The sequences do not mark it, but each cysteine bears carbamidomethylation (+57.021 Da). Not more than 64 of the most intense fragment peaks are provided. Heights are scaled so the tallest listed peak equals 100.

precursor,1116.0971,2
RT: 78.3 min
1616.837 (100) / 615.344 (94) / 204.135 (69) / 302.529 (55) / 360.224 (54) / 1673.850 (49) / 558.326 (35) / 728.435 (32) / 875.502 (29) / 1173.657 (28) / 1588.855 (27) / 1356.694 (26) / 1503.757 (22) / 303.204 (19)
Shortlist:
* AGISDPGRPTGSFLFLGPTGVGK | 0.90
PTMs: none | Elemental formula: C101H159N27O30 | Calculated monoisotopic mass: 2230.1746 Da | Bond coverage: 7 of 22
Interpreted peaks: 204.135 -> y2; 303.204 -> y3; 360.224 -> y4; 558.326 -> y6; 615.344 -> y7; 728.435 -> y8; 875.502 -> y9; 1356.694 -> b14; 1503.757 -> b15; 1616.837 -> b16; 1673.850 -> b17; 1588.855 -> a16

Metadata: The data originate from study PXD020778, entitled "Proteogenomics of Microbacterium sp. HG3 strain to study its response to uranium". The biological source of the sample is Microbacterium sp. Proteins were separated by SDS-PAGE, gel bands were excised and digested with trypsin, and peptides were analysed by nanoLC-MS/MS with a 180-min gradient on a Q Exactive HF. Sample conditions: strain: HG3. The digest was prepared with trypsin. MS used: Q Exactive HF.